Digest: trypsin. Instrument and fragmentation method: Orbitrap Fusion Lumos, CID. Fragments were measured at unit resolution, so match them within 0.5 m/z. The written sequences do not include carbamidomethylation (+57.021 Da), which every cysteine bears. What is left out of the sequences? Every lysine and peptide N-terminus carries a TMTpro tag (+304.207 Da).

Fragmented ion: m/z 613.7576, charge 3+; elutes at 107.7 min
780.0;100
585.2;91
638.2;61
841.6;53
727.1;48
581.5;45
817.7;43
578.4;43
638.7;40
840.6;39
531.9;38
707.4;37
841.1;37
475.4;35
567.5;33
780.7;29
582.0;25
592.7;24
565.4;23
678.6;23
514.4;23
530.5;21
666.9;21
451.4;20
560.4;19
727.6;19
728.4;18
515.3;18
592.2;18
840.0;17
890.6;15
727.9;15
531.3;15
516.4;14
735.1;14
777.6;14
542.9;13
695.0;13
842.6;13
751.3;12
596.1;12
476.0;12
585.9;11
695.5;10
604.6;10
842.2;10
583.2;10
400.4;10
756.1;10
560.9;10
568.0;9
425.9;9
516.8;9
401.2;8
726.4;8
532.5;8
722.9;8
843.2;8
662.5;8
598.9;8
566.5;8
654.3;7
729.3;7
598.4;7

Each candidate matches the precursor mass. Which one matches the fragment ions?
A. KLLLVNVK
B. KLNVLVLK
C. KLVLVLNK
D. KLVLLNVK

Answer: C
Matches among the b and y ions: 3 for A, 5 for B, 11 for C and 7 for D.

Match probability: 99%
What each peak is: 451.4 y1, 475.4 b3^2, 531.9 b4^2, 565.4 y2, 566.5 y2 13C, 581.5 b5^2, 638.2 b6^2, 678.6 y3, 695.0 b7^2, 777.6 y4, 890.6 y5